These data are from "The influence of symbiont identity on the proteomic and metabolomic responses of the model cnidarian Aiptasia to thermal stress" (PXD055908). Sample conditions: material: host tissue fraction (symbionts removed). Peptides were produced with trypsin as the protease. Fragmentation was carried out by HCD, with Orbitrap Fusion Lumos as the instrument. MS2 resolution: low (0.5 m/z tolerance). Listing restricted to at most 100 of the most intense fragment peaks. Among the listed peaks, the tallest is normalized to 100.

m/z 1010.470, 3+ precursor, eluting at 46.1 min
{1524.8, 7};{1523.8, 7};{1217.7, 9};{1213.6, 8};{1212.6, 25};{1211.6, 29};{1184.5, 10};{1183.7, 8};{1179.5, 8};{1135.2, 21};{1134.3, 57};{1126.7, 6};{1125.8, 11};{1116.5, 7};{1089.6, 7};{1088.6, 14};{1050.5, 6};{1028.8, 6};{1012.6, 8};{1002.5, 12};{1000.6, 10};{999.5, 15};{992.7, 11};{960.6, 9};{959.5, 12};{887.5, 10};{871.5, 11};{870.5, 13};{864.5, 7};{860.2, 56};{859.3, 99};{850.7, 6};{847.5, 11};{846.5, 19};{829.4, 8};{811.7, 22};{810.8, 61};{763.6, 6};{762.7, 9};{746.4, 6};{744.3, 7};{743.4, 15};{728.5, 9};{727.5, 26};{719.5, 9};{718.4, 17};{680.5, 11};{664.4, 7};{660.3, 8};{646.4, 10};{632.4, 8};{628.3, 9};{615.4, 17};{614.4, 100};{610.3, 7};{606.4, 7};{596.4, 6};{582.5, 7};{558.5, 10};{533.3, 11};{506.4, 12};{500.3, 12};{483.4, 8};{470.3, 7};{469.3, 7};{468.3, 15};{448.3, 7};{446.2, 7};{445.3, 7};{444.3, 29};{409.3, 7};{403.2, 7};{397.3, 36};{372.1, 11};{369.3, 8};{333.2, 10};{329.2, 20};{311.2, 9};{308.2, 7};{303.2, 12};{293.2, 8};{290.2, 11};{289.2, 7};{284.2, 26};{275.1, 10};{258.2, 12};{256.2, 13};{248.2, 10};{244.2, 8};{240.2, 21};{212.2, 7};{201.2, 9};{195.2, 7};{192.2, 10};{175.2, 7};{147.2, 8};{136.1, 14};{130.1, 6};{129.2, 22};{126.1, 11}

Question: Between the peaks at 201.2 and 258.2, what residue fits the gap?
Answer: It works out to 57.0, which fits glycine (G) (residue mass 57.0).

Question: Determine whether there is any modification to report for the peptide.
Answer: Yes (carbamidomethylation on C11 and carbamidomethylation on C22).

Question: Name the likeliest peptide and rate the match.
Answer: LSGVGSYVPNC[Carbamidomethyl]KQDGSYEEIQC[Carbamidomethyl]NPVTK
Certainty: secure

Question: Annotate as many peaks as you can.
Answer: 129.2 y1-H2O+, 136.1 Imm-Y, 147.2 y1+, 201.2 b2+, 240.2 b3-H2O+, 248.2 y2+, 258.2 b3+, 329.2 y3-H2O+ or a4+, 397.3 b5-NH3+, 444.3 y4+, 445.3 y4+ isotope, 483.4 b6-H2O+, 558.5 y5+, 646.4 b7-H2O+, 664.4 b7+, 718.4 y6+, 719.5 y6+ isotope, 846.5 y7+, 847.5 y7+ isotope, 959.5 y8+, 960.6 y8+ isotope, 1028.8 y17++, 1088.6 y9+, 1089.6 y9+ isotope, 1116.5 b11-H2O+, 1134.3 y19++, 1183.7 y20++, 1217.7 y10+, 1524.8 y13+

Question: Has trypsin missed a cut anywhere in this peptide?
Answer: The sequence shows 1: after K12.

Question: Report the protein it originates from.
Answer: Uncharacterized protein (A0A913YK56), residues 1248 to 1274.

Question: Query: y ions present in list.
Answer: y1, y2, y4, y5, y6, y7, y8, y9, y10, y13, y17, y19 and y20.

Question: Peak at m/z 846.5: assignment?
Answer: m/z 846.5 = y7+; the last 7 residues (QCNPVTK), charge 1+.